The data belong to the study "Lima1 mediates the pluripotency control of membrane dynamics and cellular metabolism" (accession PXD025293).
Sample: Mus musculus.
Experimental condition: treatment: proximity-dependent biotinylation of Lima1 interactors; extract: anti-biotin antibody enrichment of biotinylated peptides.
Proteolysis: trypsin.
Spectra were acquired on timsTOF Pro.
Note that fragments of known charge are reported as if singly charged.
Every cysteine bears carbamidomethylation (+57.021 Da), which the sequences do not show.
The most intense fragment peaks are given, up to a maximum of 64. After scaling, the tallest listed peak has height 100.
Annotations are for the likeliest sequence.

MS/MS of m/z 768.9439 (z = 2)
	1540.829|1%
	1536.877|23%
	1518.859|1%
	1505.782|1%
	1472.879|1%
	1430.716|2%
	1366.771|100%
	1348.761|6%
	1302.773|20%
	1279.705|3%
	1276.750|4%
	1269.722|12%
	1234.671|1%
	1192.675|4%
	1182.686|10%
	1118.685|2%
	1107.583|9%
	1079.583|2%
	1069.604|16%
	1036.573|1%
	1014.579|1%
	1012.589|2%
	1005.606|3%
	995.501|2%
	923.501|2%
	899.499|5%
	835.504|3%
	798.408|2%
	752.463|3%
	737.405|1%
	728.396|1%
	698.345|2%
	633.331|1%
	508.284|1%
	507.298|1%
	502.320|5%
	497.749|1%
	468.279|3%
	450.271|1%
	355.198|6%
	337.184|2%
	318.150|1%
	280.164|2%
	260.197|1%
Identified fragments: 260.20 = y(2), 502.32 = y(4), 752.46 = y(6), 899.50 = y(7), 1012.59 = y(8), 1069.60 = y(9), 1182.69 = y(10), 1269.72 = y(11), 1366.77 = y(12), 355.20 = b(4), 468.28 = b(5), 835.50 = y(7)-CH4SO, 1005.61 = y(9)-CH4SO, 1118.69 = y(10)-CH4SO, 1302.77 = y(12)-CH4SO, 1348.76 = y(12)-H2O, 337.18 = b(4)-H2O, 450.27 = b(5)-H2O, 1536.88 = precursor, 318.15 = int(GIM(ox))
Proposed peptide: GIPSIGIM(ox)LHELIK (near certain)
Modifications: oxidation on M8; Precursor mass error: -0.8 ppm; Explained intensity: 82%; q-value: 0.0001; Source protein: Uridine phosphorylase 1 (Upp1, P52624); Residues: 112-125; Precursor neutral mass: 1535.873 Da